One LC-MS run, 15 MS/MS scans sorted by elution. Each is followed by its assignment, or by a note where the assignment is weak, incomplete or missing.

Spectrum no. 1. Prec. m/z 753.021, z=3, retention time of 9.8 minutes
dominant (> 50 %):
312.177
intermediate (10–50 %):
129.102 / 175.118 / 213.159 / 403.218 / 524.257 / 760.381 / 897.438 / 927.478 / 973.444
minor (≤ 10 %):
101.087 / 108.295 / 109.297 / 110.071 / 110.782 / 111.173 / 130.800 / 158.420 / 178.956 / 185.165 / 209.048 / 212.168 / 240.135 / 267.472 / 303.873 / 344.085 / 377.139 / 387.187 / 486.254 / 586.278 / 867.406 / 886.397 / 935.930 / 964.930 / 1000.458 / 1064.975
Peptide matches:
1. KEEVEAVS[+27.9949]GEHHHHVPDHR: 0.80
2. other: 0.20
Peaks accounted for: 110.071 is imm H | 175.118 is y1 | 240.135 is b2-H2O | 312.177 is y2 | 387.187 is b3 | 486.254 is b4 | 524.257 is y4 | 586.278 is y9++ | 760.381 is y6 | 867.406 is b15++ | 886.397 is y15++ | 897.438 is y7 | 935.930 is y16++ | 964.930 is b17-NH3++ | 973.444 is b17++ | 1000.458 is y17++ | 1064.975 is y18++

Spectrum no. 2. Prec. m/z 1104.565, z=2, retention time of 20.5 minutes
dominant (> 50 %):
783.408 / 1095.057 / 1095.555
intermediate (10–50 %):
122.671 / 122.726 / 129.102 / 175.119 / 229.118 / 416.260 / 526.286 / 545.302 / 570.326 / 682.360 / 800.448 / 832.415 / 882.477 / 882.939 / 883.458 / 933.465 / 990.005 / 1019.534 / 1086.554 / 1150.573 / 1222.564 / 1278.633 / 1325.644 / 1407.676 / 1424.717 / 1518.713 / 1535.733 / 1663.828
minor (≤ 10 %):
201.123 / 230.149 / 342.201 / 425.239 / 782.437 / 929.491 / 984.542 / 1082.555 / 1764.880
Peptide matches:
1. EVITTKQEQMHVTHEQIR picked at isotope +1: 0.99
Peaks accounted for: 175.119 is y1 | 201.123 is a2 | 229.118 is b2 | 230.149 is internal TK | 342.201 is b3 | 416.260 is y3 | 425.239 is b4-H2O | 526.286 is b5-H2O | 545.302 is y4 | 682.360 is y5 | 782.437 is b7-H2O | 783.408 is y6 | 800.448 is b7 | 832.415 is y13++ | 882.477 is y7 | 882.939 is y14++ | 929.491 is b8 | 933.465 is y15++ | 990.005 is y16++ | 1019.534 is y8 | 1095.057 is prec-H2O++ | 1095.555 is prec-NH3++ | 1150.573 is y9 | 1278.633 is y10 | 1325.644 is b11 | 1407.676 is y11 | 1424.717 is b12 | 1518.713 is y12-NH3 | 1535.733 is y12 | 1663.828 is y13 | 1764.880 is y14

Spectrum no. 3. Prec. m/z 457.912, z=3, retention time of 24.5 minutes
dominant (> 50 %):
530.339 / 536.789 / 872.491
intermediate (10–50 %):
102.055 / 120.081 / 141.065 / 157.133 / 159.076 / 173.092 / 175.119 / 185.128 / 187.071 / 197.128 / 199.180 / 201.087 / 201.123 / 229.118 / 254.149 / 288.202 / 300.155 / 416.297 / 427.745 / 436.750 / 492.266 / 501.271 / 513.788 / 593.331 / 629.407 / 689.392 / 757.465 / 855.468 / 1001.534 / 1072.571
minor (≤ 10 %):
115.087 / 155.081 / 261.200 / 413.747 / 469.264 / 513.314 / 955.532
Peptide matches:
1. ADIAES[+27.9949]QVNKLR: 0.90
Peaks accounted for: 102.055 is imm E | 157.133 is internal IA-CO | 159.076 is a2 | 173.092 is internal AE-CO | 175.119 is y1 | 185.128 is internal IA | 187.071 is b2 | 201.087 is internal AE | 201.123 is internal DI-CO | 229.118 is internal DI | 288.202 is y2 | 300.155 is b3 | 416.297 is y3 | 427.745 is y7-H2O++ | 436.750 is y7++ | 492.266 is y8-H2O++ | 501.271 is y8++ | 513.314 is y4-NH3 | 530.339 is y4 | 536.789 is y9++ | 593.331 is y10++ | 629.407 is y5 | 757.465 is y6 | 855.468 is y7-NH3 | 872.491 is y7 | 1001.534 is y8 | 1072.571 is y9

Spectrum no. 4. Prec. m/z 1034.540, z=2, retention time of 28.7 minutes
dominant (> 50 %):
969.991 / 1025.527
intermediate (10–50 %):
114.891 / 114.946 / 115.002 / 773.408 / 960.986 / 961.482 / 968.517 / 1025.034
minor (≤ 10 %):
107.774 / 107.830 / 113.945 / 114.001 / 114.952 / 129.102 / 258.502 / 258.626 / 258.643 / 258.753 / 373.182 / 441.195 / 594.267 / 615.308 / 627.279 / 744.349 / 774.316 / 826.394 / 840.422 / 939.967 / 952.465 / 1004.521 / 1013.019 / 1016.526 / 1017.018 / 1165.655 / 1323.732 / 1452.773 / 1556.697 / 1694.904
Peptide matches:
1. RSELEEQQMHLNVGLRK picked at isotope +1: 0.80
2. other: 0.20
Peaks accounted for: 129.102 is y1-H2O | 373.182 is b3 | 615.308 is b5 | 744.349 is b6 | 826.394 is b14++ | 952.465 is b16-NH3++ | 960.986 is b16++ | 961.482 is b16++ iso1 | 1025.034 is prec-H2O++ | 1025.527 is prec-NH3++ | 1323.732 is y11 | 1452.773 is y12 | 1694.904 is y14

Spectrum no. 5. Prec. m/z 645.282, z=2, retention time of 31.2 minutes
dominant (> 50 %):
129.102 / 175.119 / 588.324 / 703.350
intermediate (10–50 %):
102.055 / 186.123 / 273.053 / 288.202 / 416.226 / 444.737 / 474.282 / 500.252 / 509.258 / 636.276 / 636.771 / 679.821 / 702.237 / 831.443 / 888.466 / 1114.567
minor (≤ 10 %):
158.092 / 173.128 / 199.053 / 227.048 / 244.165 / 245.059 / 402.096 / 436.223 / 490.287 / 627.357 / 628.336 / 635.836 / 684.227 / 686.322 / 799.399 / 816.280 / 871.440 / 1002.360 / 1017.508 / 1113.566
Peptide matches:
1. C[+39.9949]EEGKDNWIR: 0.75
2. other: 0.25
Peaks accounted for: 102.055 is imm E | 158.092 is y1-NH3 | 175.119 is y1 | 186.123 is internal GK | 245.059 is a2 | 273.053 is b2 | 288.202 is y2 | 402.096 is b3 | 416.226 is y6++ | 436.223 is y7-NH3++ | 444.737 is y7++ | 474.282 is y3 | 500.252 is y8-H2O++ | 509.258 is y8++ | 588.324 is y4 | 636.276 is prec-H2O++ | 636.771 is prec-NH3++ | 684.227 is b6-H2O | 686.322 is y5-NH3 | 702.237 is b6 | 703.350 is y5 | 816.280 is b7 | 831.443 is y6 | 871.440 is y7-NH3 | 888.466 is y7 | 1002.360 is b8 | 1017.508 is y8

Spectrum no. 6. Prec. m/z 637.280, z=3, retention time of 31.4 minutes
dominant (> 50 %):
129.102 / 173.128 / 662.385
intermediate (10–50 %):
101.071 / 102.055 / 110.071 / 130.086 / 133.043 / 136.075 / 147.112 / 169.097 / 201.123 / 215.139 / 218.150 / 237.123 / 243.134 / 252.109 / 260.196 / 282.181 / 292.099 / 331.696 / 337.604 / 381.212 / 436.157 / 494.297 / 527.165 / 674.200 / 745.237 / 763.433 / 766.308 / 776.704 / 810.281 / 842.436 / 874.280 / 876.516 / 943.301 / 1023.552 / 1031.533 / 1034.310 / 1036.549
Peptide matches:
1. HNN[+0.9840]C[+57.0215]M[+15.9949]AEC[+57.0215]LTPAIYAK: 0.95
Peaks accounted for: 102.055 is imm E | 110.071 is imm H | 129.102 is y1-H2O | 130.086 is y1-NH3 | 133.043 is imm C(cam) | 136.075 is imm Y | 147.112 is y1 | 169.097 is internal PA | 201.123 is y2-NH3 | 215.139 is internal LT | 218.150 is y2 | 252.109 is b2 | 282.181 is internal PAI | 331.696 is y6++ | 337.604 is b5++ | 381.212 is y3 | 494.297 is y4 | 527.165 is b4 | 662.385 is y6 | 674.200 is b5 | 745.237 is b6 | 763.433 is y7 | 810.281 is b7-CH4SO | 874.280 is b7 | 876.516 is y8 | 1034.310 is b8 | 1036.549 is y9

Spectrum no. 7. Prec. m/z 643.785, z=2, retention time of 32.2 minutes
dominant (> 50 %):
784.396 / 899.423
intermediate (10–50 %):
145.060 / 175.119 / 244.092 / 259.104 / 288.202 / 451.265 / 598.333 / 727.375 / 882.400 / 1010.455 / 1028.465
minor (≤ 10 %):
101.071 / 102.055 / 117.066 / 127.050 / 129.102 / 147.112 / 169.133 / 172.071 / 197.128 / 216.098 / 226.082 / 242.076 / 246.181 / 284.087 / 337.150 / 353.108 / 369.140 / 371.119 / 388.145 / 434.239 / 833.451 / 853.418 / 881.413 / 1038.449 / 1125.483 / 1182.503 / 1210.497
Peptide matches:
1. SGNEN[+0.9840]GEFYLR: 0.99
Peaks accounted for: 102.055 is imm E | 117.066 is a2 | 127.050 is b2-H2O | 145.060 is b2 | 172.071 is internal GN | 175.119 is y1 | 216.098 is internal NE-CO | 226.082 is internal NE-H2O | 242.076 is b3-NH3 | 244.092 is internal NE | 259.104 is b3 | 288.202 is y2 | 371.119 is b4-NH3 | 388.145 is b4 | 434.239 is y3-NH3 | 451.265 is y3 | 598.333 is y4 | 727.375 is y5 | 784.396 is y6 | 881.413 is y7-H2O | 882.400 is y7-NH3 | 899.423 is y7 | 1010.455 is y8-H2O | 1028.465 is y8 | 1125.483 is y9-NH3 | 1182.503 is y10-NH3

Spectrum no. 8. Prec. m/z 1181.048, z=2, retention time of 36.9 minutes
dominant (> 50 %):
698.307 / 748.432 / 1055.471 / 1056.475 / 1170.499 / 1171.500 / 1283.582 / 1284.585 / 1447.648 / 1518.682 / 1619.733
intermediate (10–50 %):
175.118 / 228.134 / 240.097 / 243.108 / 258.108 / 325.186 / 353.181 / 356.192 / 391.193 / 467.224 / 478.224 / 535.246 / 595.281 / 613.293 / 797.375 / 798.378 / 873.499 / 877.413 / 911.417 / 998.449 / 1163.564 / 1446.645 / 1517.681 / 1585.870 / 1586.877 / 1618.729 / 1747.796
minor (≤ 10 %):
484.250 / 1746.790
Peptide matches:
1. EQINQQTAYIDGSNVYGSSER picked at isotope +2: 0.99
Peaks accounted for: 175.118 is y1 | 228.134 is internal IN | 240.097 is b2-H2O | 243.108 is internal NQ | 258.108 is b2 | 353.181 is b3-H2O | 356.192 is internal QIN | 391.193 is y3 | 467.224 is b4-H2O | 478.224 is y4 | 484.250 is internal QINQ | 535.246 is y5 | 595.281 is b5-H2O | 613.293 is b5 | 698.307 is y6 | 797.375 is y7 | 798.378 is y7 iso1 | 911.417 is y8 | 998.449 is y9 | 1055.471 is y10 | 1056.475 is y10 iso1 | 1170.499 is y11 | 1171.500 is y11 iso1 | 1283.582 is y12 | 1284.585 is y12 iso1 | 1446.645 is y13 | 1447.648 is y13 iso1 | 1517.681 is y14 | 1518.682 is y14 iso1 | 1618.729 is y15 | 1619.733 is y15 iso1 | 1746.790 is y16 | 1747.796 is y16 iso1

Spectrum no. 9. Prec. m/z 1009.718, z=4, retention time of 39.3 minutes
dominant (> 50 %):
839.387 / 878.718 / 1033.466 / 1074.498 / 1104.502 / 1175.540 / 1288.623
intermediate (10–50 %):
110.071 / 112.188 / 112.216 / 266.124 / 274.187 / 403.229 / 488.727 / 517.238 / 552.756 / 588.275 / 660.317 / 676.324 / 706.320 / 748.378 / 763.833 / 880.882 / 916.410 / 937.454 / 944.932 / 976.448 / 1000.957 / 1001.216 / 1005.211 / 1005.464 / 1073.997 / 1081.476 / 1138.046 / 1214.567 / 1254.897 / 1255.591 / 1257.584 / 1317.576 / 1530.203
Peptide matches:
1. HQEHKGEIDAHEDSFKSADESGQALLAAGHYASDEVR picked at isotope +1: 0.99
Peaks accounted for: 110.071 is imm H | 266.124 is b2 | 274.187 is y2 | 403.229 is y3 | 488.727 is y8++ | 517.238 is y9++ | 552.756 is y10++ | 588.275 is y11++ | 660.317 is b5 | 676.324 is y6 | 706.320 is b12++ | 763.833 is b13++ | 839.387 is y7 | 878.718 is b24+++ | 880.882 is b15++ | 916.410 is b25+++ | 937.454 is y18++ | 944.932 is b16++ | 976.448 is y8 | 1005.211 is prec-NH3++++ | 1005.464 is prec-NH3++++ iso1 | 1033.466 is y9 | 1073.997 is y21++ | 1074.498 is b9 | 1081.476 is b19++ | 1104.502 is y10 | 1138.046 is y22++ | 1175.540 is y11 | 1288.623 is y12 | 1317.576 is b24++ | 1530.203 is b29++

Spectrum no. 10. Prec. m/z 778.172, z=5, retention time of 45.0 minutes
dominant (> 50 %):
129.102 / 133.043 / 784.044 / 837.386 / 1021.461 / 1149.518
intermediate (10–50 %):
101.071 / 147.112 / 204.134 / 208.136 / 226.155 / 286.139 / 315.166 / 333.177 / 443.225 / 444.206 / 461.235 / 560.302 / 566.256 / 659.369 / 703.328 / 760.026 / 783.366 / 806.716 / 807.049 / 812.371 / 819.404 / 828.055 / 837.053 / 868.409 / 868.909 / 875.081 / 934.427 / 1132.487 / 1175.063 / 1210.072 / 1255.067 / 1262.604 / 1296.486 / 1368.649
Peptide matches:
1. PKYYEDKPQGGAC[+57.0215]AGLKEDLGAC[+57.0215]LLQSDC[+57.0215]VVQEGK picked at isotope +3: 0.99
Peaks accounted for: 101.071 is imm Q | 129.102 is y1-H2O | 133.043 is imm C(cam) | 147.112 is y1 | 204.134 is y2 | 226.155 is b2 | 286.139 is internal DLG | 315.166 is y3-H2O | 333.177 is y3 | 443.225 is y4-H2O | 444.206 is y4-NH3 | 461.235 is y4 | 560.302 is y5 | 566.256 is y10-H2O++ | 659.369 is y6 | 703.328 is b19+++ | 760.026 is b21+++ | 819.404 is y7 | 837.053 is b23+++ | 837.386 is b23+++ iso1 | 868.409 is b16++ | 868.909 is b16++ iso1 | 934.427 is y8 | 1021.461 is y9 | 1132.487 is y10-NH3 | 1149.518 is y10 | 1175.063 is b22++ | 1255.067 is b23++ | 1262.604 is y11

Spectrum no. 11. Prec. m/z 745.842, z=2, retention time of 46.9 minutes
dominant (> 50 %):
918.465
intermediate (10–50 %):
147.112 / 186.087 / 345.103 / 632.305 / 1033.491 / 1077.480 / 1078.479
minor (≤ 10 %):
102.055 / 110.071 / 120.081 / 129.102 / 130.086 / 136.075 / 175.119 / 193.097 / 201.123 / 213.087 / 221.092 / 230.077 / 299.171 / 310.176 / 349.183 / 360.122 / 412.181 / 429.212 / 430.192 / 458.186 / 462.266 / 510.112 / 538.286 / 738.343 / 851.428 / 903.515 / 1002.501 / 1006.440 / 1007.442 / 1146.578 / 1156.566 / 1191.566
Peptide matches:
1. GGDDLDPN[-17.0265]YVLSSR: 0.70
2. other: 0.30
Peaks accounted for: 136.075 is imm Y | 175.119 is y1 | 201.123 is internal LS | 213.087 is internal DP | 230.077 is b3 | 345.103 is b4 | 349.183 is y3 | 430.192 is a5 | 458.186 is b5 | 462.266 is y4 | 918.465 is y8 | 1033.491 is y9 | 1146.578 is y10

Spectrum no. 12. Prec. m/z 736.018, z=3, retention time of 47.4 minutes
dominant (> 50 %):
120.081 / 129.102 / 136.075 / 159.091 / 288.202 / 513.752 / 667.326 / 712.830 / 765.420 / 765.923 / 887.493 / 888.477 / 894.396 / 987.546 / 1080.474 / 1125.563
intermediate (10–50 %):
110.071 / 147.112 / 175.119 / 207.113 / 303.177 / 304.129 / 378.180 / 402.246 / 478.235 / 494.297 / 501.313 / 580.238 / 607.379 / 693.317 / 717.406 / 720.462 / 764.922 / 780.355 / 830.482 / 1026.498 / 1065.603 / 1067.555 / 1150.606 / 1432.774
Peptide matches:
1. KGELHFENAVWNSISDC[+57.0215]AK picked at isotope +1: 0.99
Peaks accounted for: 110.071 is imm H | 120.081 is imm F | 129.102 is y1-H2O | 147.112 is y1 | 159.091 is imm W | 378.180 is y3 | 478.235 is b8++ | 513.752 is b9++ | 580.238 is y5 | 693.317 is y6 | 780.355 is y7 | 894.396 is y8 | 1026.498 is b9 | 1080.474 is y9 | 1125.563 is b10

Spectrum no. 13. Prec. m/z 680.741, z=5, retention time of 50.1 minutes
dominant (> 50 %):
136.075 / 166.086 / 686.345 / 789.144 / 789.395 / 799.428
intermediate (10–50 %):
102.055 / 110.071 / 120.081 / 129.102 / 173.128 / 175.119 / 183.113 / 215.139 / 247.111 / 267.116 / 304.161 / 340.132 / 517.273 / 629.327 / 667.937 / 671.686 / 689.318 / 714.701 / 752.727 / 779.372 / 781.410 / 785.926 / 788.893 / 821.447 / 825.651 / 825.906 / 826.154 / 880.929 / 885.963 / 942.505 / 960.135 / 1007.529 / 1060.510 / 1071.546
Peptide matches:
1. VM[+15.9949]FQDKEYSIEEIEAGRIPNPHLGPVEER picked at isotope +1: 0.99
Peaks accounted for: 102.055 is imm E | 110.071 is imm H | 120.081 is imm F | 136.075 is imm Y | 175.119 is y1 | 183.113 is b2-CH4SO | 247.111 is b2 | 304.161 is y2 | 517.273 is y9++ | 629.327 is y5 | 671.686 is y18+++ | 686.345 is y6 | 714.701 is y19+++ | 781.410 is y21+++ | 785.926 is y14++ | 799.428 is y7 | 821.447 is y15++ | 885.963 is y16++ | 942.505 is y17++ | 1071.546 is y19++

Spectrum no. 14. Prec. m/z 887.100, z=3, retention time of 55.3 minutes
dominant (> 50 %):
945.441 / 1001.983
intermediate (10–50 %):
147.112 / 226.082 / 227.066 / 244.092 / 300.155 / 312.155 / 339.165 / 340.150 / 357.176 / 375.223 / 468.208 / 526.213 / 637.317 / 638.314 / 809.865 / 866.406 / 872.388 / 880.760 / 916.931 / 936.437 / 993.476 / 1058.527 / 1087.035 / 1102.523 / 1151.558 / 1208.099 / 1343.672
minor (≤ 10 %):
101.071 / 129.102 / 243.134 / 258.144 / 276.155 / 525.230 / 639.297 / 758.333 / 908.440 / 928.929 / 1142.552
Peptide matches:
1. QDLEGLIGTLC[+57.0215]DQIGHRDFDVEK picked at isotope +1: 0.99
Peaks accounted for: 101.071 is a1 | 129.102 is y1-H2O | 147.112 is y1 | 226.082 is b2-H2O | 227.066 is b2-NH3 | 243.134 is internal LE | 244.092 is b2 | 258.144 is y2-H2O | 276.155 is y2 | 300.155 is internal LEG | 339.165 is b3-H2O | 340.150 is b3-NH3 | 357.176 is b3 | 375.223 is y3 | 468.208 is b4-H2O | 525.230 is b5-H2O | 526.213 is b5-NH3 | 637.317 is y5 | 638.314 is b6-H2O | 639.297 is b6-NH3 | 809.865 is y13++ | 866.406 is y14++ | 880.760 is prec-H2O+++ | 908.440 is y7 | 916.931 is y15++ | 936.437 is y16-H2O++ | 945.441 is y16++ | 993.476 is y17-NH3++ | 1001.983 is y17++ | 1058.527 is y18++ | 1087.035 is y19++ | 1102.523 is y9 | 1151.558 is y20++ | 1208.099 is y21++ | 1343.672 is y11

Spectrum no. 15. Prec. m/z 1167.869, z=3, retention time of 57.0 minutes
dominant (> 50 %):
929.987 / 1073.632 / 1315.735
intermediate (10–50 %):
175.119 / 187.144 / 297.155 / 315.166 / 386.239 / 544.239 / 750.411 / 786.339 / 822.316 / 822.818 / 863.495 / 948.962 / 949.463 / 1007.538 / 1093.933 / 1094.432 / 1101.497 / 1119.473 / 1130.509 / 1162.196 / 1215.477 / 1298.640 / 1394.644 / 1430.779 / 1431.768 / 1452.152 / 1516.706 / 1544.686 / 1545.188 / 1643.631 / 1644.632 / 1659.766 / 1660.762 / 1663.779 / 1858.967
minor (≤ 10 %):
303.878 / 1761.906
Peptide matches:
1. ISNVGEDSC[+57.0215]TVQWEPPAYDGGQPILGYILER with a calcium ion in place of two protons (+37.947 Da); the site is not settled: 0.40
2. other: 0.60
Peaks accounted for: 175.119 is y1 | 297.155 is b3-H2O | 315.166 is b3 | 544.239 is internal PPAYD | 750.411 is y6 | 863.495 is y7 | 929.987 is y17++ | 1073.632 is y9 | 1162.196 is prec-NH3+++ | 1315.735 is y12 | 1544.686 is y27++ | 1545.188 is y27++ iso1 | 1643.631 is b14 | 1644.632 is b14 iso1 | 1761.906 is y16 | 1858.967 is y17

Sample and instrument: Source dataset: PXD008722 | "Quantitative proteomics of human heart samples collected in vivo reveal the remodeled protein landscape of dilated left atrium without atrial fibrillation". Sample source (organism): Homo sapiens. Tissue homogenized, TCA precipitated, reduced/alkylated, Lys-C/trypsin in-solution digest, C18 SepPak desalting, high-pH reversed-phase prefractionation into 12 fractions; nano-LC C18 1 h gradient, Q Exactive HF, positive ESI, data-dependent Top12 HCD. Sample details: material: right atrium biopsy; clinical group: mitral valve regurgitation; fraction: 12. Digestion was done with trypsin. Frag. method: HCD.